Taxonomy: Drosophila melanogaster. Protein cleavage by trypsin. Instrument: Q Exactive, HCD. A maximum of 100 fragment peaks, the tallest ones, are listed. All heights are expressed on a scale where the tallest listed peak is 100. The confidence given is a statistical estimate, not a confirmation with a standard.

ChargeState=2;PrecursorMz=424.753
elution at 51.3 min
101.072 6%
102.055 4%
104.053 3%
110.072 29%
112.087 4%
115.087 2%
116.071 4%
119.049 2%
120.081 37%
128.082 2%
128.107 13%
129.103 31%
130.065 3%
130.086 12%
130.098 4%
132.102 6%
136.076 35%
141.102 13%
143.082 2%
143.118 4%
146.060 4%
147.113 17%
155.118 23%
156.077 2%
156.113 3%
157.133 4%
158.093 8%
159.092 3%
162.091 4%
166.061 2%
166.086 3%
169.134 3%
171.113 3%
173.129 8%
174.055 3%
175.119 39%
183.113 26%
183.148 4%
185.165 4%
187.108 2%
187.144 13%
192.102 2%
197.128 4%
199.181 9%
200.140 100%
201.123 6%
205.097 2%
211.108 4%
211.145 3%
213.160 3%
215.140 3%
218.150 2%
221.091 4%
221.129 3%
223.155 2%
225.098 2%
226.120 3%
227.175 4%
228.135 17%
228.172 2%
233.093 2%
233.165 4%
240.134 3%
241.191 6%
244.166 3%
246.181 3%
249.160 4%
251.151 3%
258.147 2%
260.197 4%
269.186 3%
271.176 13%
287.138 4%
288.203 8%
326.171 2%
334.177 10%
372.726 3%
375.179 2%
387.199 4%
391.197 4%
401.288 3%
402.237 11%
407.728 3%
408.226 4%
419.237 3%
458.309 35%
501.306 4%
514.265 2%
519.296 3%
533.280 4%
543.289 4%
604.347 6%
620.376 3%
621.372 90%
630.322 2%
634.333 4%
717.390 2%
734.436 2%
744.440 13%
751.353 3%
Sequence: NIYGILR
Confidence: 99%
Intensity explained: 47%
Cleavages seen: 5 of 6
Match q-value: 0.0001
Peak identities:
175.119: y1
288.203: y2
401.288: y3
458.309: y4
621.372: y5
228.135: b2
391.197: b3
158.093: y1-NH3
271.176: y2-NH3
604.347: y5-NH3
211.108: b2-NH3
543.289: b5-H2O
200.140: a2
143.118: int GI-CO
171.113: int GI
199.181: int IL-CO
221.091: int YG
227.175: int IL
334.177: int IYG
112.087: imm. R-NH3
136.076: imm. Y